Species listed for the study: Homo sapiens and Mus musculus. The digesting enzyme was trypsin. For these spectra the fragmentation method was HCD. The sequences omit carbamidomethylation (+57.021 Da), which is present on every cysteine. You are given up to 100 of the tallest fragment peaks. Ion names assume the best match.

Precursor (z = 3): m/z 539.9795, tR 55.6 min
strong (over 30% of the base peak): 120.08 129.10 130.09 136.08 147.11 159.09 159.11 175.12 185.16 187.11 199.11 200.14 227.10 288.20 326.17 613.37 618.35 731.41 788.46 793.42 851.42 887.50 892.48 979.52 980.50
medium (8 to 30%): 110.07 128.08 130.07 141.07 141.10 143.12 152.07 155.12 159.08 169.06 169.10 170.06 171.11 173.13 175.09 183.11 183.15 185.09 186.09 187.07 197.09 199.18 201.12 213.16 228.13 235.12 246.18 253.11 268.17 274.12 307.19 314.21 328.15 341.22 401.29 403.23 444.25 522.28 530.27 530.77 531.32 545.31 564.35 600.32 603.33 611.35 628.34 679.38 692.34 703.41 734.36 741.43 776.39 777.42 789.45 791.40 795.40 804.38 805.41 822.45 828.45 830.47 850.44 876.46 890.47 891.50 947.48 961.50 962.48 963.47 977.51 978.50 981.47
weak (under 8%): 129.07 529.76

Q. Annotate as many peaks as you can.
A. y1 175.12, y2 288.20, y5 531.32, y6 618.35, y8 788.46, b4 444.25, b7 731.41, b8 830.47, b9 887.50, y14-NH3 2+ 679.38, b6-H2O 600.32, a7 703.41

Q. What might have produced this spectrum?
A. {"SRSLSSIVGLSGVSLR": "near certain"}

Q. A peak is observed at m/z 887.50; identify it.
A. Peak at m/z 887.50, assigned b9: the first 9 residues (SRSLSSIVG), charge 1+.